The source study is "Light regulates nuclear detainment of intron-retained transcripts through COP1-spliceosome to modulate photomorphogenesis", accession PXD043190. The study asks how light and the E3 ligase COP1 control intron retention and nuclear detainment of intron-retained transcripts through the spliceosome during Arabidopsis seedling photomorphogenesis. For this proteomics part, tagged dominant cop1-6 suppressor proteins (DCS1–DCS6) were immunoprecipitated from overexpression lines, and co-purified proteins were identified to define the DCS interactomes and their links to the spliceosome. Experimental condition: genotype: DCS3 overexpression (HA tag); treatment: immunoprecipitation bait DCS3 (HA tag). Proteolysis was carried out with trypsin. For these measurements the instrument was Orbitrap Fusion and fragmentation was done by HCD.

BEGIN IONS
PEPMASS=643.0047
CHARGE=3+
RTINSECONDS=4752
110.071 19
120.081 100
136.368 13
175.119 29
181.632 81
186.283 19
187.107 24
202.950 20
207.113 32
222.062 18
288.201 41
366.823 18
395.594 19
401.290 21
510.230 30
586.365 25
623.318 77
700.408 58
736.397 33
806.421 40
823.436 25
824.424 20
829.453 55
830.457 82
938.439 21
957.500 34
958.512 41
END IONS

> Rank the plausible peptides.
1. LSHGDIISFQENNAIIR (99%)

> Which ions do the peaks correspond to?
| m/z | ion |
|---|---|
| 175.119 | y1 |
| 288.201 | y2 |
| 401.290 | y3 |
| 586.365 | y5 |
| 700.408 | y6 |
| 829.453 | y7 |
| 957.500 | y8 |
| 510.230 | b5 |
| 623.318 | b6 |
| 736.397 | b7 |
| 823.436 | b8 |
| 110.071 | imm H |
| 120.081 | imm F |
| 958.512 | y8 13C |